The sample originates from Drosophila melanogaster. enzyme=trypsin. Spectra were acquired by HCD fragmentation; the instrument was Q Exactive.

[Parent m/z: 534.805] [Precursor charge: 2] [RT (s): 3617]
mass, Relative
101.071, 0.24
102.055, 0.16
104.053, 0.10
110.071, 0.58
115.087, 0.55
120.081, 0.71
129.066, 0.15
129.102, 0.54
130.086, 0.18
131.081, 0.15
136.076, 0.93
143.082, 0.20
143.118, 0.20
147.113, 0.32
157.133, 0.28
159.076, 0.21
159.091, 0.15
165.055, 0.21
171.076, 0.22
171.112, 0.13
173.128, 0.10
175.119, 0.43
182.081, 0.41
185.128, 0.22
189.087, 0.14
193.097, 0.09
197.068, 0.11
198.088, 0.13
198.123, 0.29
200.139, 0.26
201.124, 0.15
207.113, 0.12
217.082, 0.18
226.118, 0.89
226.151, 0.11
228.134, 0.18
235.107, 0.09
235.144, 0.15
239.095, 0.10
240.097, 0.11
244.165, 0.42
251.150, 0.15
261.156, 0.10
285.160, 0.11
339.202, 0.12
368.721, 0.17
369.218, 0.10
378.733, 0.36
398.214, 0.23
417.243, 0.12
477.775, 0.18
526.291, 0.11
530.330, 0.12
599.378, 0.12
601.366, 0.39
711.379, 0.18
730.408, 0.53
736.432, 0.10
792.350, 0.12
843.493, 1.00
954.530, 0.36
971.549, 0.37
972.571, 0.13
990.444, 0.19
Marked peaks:
175.119 y1 +R
417.243 y3 +LE
530.330 y4 +L
601.366 y5 +A
730.408 y6 +E
843.493 y7 +L
971.549 y8 +Q
226.118 b2 +PQ
339.202 b3 +L
954.530 y8-NH3
198.123 a2
526.291 precursor-NH3(2+)
101.071 Q immonium
102.055 E immonium
Interpretation: PQLEALLER
How sure: high
Modified residues: none
Monoisotopic mass: 1067.5975 Da
Explained intensity: 31%
From protein: Something about silencing protein 10 (Sas10, Q9I7W5)
Taxon: Drosophila melanogaster
Order taken from the database: L7-E8